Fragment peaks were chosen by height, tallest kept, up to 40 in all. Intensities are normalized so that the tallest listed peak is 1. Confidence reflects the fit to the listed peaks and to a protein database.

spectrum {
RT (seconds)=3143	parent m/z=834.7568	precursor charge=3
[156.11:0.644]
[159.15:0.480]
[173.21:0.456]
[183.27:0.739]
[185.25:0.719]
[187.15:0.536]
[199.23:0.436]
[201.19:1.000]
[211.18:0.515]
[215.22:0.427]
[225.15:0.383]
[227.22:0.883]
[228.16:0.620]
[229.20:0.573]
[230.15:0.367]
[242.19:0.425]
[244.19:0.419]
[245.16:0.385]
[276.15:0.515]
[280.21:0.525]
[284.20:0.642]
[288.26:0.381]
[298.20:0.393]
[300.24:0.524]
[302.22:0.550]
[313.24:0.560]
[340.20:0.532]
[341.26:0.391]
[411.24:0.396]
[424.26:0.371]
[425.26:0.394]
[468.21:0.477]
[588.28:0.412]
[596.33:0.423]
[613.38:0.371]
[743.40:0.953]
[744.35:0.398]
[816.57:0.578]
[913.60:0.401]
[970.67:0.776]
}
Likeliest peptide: AETMQSIESTIVELGGIFQQLAH
ID confidence: 0.90
Matched intensity: 39% | Protein match: Syntaxin-5 (LOC552117, A0A7M7R876) | Location: 279-301 | Taxon: Apis mellifera
Identified fragments: 201.19 b2; 743.40 y6; 227.22 y2; 970.67 y9; 156.11 y1; 284.20 b3-H2O; 302.22 b3; 340.20 y3; 468.21 y4; 173.21 a2; 596.33 y5; 913.60 y8; 744.35 y6 13C

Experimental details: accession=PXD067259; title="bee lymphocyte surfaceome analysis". The sample comes from Apis mellifera. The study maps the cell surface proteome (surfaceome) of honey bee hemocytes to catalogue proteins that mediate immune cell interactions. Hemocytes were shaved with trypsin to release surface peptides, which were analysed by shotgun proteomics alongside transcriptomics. Experimental condition: material: hemocytes; extract: cell-surface tryptic shaving peptides. Protein digestion was performed with trypsin. The peptide ions were fragmented by HCD; the mass spectrometer was Orbitrap Exploris 240. Fragment tolerance: 0.5 m/z.